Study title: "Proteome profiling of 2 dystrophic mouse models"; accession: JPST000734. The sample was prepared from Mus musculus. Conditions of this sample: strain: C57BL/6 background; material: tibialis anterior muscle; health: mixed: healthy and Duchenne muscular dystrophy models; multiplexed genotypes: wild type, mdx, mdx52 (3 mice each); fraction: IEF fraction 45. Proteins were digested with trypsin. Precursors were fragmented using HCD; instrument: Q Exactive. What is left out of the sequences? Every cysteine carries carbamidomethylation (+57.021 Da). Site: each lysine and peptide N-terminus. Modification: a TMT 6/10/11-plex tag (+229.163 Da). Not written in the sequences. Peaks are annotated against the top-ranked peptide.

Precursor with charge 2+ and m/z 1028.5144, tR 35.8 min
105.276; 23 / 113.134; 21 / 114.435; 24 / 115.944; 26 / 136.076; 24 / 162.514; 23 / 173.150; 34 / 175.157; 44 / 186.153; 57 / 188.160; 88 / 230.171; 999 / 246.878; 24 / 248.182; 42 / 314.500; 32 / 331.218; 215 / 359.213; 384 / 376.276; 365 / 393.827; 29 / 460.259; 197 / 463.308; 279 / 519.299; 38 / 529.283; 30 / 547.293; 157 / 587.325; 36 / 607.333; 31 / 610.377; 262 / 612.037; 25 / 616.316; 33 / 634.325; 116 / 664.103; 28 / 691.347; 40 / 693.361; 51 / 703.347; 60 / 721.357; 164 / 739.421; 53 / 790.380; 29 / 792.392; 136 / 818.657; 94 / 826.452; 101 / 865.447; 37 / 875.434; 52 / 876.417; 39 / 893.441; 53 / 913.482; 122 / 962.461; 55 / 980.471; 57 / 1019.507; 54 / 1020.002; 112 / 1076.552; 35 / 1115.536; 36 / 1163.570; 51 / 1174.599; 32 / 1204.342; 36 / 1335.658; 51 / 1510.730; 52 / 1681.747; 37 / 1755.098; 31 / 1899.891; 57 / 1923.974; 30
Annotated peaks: y1 +K = 376.276 | y2 +S = 463.308 | y3 +F = 610.377 | y4 +E = 739.421 | y5 +S = 826.452 | y6 +S = 913.482 | y7 +Y = 1076.552 | y8 +S = 1163.570 | y10 +AT = 1335.658 | b1 +E = 359.213 | b2 +T = 460.259 | b3 +S = 547.293 | b4 +S = 634.325 | b5 +S = 721.357 | b6 +A = 792.392 | b7 +T = 893.441 | b8 +S = 980.471 | b3-H2O = 529.283 | b4-H2O = 616.316 | b5-H2O = 703.347 | b7-H2O = 875.434 | b8-H2O = 962.461 | a1 = 331.218 | a3 = 519.299 | a5 = 693.361 | a7 = 865.447 | prec-H2O 2+ = 1019.507 | prec-NH3 2+ = 1020.002 | imm(Y) = 136.076 | tag ion = 230.171
Proposed peptides:
* ETSSSATSYSSEFSK, 0.99
Modifications: only the fixed ones | Chemical formula: C82[13C]8H140N18[15N]2O34 | Calculated monoisotopic mass: 2055.0050 Da | Mass error: +4.5 ppm | Bonds covered: 14 of 14